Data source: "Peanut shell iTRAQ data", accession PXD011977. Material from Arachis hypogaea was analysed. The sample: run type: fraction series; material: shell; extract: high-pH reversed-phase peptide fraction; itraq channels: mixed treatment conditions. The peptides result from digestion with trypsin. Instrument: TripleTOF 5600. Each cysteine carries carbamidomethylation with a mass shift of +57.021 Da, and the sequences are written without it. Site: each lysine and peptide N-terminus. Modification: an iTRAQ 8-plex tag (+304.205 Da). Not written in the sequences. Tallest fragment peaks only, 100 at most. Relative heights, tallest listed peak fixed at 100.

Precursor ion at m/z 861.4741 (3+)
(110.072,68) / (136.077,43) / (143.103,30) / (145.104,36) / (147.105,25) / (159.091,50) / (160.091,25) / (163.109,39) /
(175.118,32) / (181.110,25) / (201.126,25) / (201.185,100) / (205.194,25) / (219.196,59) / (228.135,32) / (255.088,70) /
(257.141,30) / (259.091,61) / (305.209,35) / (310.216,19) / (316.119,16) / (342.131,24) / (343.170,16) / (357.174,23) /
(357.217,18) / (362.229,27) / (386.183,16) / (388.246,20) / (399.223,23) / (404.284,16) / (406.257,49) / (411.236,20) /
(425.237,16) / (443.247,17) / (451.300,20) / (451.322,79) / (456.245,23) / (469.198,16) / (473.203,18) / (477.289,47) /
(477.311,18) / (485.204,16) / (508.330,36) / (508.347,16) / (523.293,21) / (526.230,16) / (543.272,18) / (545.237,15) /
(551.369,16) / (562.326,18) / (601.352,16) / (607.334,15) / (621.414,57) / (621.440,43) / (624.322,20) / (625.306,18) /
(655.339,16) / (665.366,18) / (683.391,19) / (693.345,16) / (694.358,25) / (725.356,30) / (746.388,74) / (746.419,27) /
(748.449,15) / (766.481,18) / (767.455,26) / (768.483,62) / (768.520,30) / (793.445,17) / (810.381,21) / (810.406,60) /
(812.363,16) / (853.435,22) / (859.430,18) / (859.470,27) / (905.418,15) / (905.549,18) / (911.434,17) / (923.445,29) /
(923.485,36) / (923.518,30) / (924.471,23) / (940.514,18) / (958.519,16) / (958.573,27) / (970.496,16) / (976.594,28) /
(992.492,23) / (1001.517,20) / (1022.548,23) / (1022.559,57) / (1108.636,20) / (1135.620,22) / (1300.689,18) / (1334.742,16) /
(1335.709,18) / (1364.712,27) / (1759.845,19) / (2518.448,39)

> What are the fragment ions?
  451.322 y1+
  508.347 y2+
  621.414 y3+
  768.483 y4+
  905.549 y5+
  976.594 y6+
  406.257 b1+
  477.289 b2+
  624.322 b3+
  810.406 b5+
  923.485 b6+
  1022.548 b7+
  1135.620 b8+
  1364.712 b10+
  601.352 y8-NH3++
  357.174 NLE internal
  399.223 ADLV internal
  456.245 LDNL internal
  110.072 H immonium

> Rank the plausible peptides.
TAM[Oxidation]ADLVLDNLEAHFLGK
Estimated confidence: very strong